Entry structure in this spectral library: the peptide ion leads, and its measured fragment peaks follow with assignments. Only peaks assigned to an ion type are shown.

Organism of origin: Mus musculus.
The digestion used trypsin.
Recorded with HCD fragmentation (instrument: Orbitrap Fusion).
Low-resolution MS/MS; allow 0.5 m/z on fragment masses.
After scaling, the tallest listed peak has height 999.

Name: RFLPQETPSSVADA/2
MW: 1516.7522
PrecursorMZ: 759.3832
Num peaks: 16
129.12 442 a1
187.08 602 y2-H2O
205.03 250 y2
258.14 202 y3-H2O
275.98 200 y3
417.36 481 b3
646.22 279 y7
771.38 296 b6
872.42 999 b7
873.41 389 b7 isotope
951.43 210 b8-H2O
1125.57 246 b10-H2O
1143.47 277 b10
1144.51 223 b10 isotope
1214.80 196 y12
1242.77 329 b11
Match probability: 99%

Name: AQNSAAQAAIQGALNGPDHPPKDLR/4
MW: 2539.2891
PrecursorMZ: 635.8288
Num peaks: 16
157.07 212 y1-H2O
175.17 186 y1
200.12 305 b2
288.23 714 y2
371.70 300 b8^2
472.35 168 b5
489.25 135 y8^2
623.44 294 y11^2
715.24 419 y13^2
725.39 495 y6
744.04 999 y14^2
807.94 518 y15^2
862.52 272 y7
864.34 173 y16^2
977.49 294 y8
978.54 128 y8 isotope
Match probability: 99%

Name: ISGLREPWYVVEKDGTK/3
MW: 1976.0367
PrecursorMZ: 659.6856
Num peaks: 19
136.02 504 imm. Y
147.11 260 y1
159.08 230 imm. W
173.02 393 a2
305.24 214 y3
470.51 206 b8^2
548.30 203 y5
551.87 277 b9^2
677.39 338 y6
776.44 590 y7
777.40 252 y7 isotope
779.36 863 b13^2
875.54 455 y8
876.49 211 y8 isotope
889.27 436 y15^2
932.78 999 y16^2
939.55 848 b8
1102.60 395 b9
1103.65 249 b9 isotope
Match probability: 99%